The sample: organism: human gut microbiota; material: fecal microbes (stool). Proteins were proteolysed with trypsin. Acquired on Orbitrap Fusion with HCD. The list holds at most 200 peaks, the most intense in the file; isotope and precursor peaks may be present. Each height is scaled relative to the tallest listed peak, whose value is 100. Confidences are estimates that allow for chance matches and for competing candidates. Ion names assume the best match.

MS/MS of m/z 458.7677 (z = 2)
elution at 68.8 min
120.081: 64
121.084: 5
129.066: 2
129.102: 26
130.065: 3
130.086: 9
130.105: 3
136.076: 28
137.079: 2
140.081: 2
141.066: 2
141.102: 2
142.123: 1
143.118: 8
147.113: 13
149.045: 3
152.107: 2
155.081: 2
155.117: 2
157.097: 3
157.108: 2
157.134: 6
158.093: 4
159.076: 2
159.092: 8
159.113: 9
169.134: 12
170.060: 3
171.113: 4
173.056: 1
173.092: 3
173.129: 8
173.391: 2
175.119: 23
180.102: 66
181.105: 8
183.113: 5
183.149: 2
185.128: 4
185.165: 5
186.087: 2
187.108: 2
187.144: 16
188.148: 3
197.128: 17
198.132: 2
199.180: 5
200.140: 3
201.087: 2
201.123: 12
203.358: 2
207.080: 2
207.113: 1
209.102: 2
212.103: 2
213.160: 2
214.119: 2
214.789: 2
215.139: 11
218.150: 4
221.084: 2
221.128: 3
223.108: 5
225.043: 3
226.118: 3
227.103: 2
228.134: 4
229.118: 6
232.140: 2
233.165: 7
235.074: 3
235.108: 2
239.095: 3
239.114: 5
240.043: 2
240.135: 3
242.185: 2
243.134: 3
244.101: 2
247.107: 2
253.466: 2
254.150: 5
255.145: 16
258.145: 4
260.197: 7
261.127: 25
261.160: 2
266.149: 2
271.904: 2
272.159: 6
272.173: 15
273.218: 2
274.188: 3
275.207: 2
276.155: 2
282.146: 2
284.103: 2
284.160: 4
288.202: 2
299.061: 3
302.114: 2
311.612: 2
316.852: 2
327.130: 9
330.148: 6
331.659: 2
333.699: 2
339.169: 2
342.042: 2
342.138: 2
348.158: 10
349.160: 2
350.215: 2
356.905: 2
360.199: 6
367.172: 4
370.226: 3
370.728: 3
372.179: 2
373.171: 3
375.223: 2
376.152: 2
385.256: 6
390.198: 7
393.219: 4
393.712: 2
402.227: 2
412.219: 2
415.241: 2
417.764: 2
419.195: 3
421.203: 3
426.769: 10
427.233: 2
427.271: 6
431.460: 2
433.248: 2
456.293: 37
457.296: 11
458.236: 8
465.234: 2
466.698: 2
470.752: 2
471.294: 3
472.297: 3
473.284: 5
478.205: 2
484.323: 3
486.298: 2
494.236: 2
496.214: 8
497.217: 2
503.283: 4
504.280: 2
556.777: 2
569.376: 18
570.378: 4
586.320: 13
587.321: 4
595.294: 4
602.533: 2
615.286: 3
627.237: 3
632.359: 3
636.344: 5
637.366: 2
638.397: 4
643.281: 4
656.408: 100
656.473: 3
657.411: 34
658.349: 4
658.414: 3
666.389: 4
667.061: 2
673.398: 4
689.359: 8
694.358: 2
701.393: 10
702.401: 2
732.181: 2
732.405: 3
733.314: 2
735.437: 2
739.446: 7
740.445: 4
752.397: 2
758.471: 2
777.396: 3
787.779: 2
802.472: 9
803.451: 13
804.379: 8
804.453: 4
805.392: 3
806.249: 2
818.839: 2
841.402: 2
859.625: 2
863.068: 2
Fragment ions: 656.408 y(6) | 456.293 y(4) | 657.411 y(6) isotope | 261.127 b(2) | 175.119 y(1) | 569.376 y(5) | 197.128 b(2)-CH4SO | 255.145 y(2)-NH3 | 272.173 y(2) | 803.451 y(7) | 457.296 y(4) isotope | 426.769 prec-CH4SO++ | 348.158 b(3) | 739.446 y(7)-CH4SO | 385.256 y(3) | 330.148 b(3)-H2O | 427.271 prec-CH4SO++ isotope | 272.159 internal SIA | 254.150 internal SIA-H2O | 570.378 y(5) isotope | 393.219 y(7)-H2O++ | 158.093 y(1)-NH3 | 284.160 b(3)-CH4SO | 740.445 y(7)-CH4SO isotope | 638.397 y(6)-H2O | 804.453 y(7) isotope | 419.195 internal M[+15.9949]SIA | 370.226 y(7)-CH4SO++ | 658.414 y(6) 2nd isotope | 370.728 y(7)-CH4SO++ isotope | 393.712 y(7)-NH3++ | 402.227 y(7)++ | 349.160 b(3) isotope | 157.108 y(1)-H2O | 198.132 b(2)-CH4SO isotope
Interpretation: LM[+15.9949]SIALPR (very strong, 99%)
Modified residues: oxidation on M2
Theoretical neutral mass: 915.5212 Da
Error: -0.4 ppm
Share of listed intensity explained: 35%
Backbone bonds with an ion: 7 of 7
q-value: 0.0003
Observed mass: 915.521 Da
Residues whose order the peaks leave open: none